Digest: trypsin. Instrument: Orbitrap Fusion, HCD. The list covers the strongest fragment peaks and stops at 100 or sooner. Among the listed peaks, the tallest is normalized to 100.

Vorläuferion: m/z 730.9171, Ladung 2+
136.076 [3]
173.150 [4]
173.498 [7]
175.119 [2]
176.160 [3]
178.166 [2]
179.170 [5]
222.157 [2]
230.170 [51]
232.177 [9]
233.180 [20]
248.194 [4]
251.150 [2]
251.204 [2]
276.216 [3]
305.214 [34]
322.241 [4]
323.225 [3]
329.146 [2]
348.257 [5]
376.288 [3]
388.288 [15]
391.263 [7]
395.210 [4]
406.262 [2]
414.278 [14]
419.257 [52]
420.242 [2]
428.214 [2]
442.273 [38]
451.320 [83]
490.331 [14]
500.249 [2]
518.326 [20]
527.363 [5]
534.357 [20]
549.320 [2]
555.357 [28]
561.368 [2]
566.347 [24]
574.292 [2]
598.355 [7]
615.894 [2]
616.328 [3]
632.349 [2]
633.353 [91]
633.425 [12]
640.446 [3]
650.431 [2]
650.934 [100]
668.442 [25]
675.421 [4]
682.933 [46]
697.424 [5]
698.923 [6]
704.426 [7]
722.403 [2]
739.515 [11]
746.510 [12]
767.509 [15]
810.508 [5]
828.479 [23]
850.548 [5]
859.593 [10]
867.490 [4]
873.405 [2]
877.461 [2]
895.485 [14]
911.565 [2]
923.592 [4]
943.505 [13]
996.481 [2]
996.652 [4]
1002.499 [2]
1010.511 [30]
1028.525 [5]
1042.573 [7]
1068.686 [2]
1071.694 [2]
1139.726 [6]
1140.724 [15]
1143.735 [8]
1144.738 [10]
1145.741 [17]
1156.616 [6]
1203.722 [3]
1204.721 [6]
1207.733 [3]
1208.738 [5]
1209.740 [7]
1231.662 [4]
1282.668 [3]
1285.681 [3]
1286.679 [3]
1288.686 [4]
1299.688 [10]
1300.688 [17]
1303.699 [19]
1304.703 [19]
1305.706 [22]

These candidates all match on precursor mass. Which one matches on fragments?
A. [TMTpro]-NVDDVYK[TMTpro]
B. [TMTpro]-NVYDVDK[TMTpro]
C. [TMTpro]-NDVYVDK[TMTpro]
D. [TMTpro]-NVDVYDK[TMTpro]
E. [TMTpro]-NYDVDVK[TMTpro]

D, that is, [TMTpro]-NVDVYDK[TMTpro]. Matches among the b and y ions: 8 for A, 8 for B, 8 for C, 10 for D and 4 for E.

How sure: 90%
Ions assigned:
- y1, 451.32
- y2, 566.35
- y4, 828.48
- y5, 943.51
- y6, 1042.57
- b1, 419.26
- b2, 518.33
- b3, 633.35
- b5, 895.49
- b6, 1010.51
- y2-NH3, 549.32
- b3-NH3, 616.33
- a1, 391.26
- a2, 490.33
- a5, 867.49
- precursor-NH3++, 722.40
- imm Y, 136.08
- cleaved tag, 305.21